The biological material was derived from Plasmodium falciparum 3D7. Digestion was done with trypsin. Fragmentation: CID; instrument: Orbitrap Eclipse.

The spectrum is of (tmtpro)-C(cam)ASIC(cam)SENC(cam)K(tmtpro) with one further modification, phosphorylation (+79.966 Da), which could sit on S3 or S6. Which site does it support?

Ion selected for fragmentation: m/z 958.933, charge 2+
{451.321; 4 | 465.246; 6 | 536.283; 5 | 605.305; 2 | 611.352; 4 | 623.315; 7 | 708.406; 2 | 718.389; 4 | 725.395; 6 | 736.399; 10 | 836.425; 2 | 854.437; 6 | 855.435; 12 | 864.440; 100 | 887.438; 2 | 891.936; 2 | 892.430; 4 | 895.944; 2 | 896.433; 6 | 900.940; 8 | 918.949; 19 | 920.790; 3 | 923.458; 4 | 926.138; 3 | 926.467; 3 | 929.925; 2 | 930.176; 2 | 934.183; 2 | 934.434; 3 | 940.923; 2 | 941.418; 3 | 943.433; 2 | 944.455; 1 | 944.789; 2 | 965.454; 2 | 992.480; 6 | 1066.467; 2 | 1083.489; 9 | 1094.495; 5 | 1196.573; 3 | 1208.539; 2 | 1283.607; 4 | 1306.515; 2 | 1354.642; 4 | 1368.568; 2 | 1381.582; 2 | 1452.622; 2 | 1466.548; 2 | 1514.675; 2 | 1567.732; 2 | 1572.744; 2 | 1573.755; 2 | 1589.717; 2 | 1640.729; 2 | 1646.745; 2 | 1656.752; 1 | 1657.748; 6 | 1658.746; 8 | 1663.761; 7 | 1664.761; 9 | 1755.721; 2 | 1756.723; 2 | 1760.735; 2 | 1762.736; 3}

Checked against b(3) at 623.315, b(4) at 736.399 and b(5) at 896.433: S6 fits, no fit for S3. The residue carrying it is S6: (tmtpro)-C(cam)ASIC(cam)S(ph)ENC(cam)K(tmtpro).

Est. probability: 99%
Matched peaks:
mz,ion
451.321,y(1)
465.246,b(1)
536.283,b(2)
605.305,b(3)-H2O
611.352,y(2)
623.315,b(3)
708.406,a(4)
718.389,b(4)-H2O
725.395,y(3)
736.399,b(4)
836.425,y(4)-H2O
854.437,y(4)
896.433,b(5)
923.458,y(5)-H3PO4
965.454,b(6)-H3PO4
1083.489,y(6)-H3PO4
1094.495,b(7)-H3PO4
1196.573,y(7)-H3PO4
1208.539,b(8)-H3PO4
1283.607,y(8)-H3PO4
1306.515,b(8)
1354.642,y(9)-H3PO4
1368.568,b(9)-H3PO4
1381.582,y(8)
1452.622,y(9)
1466.548,b(9)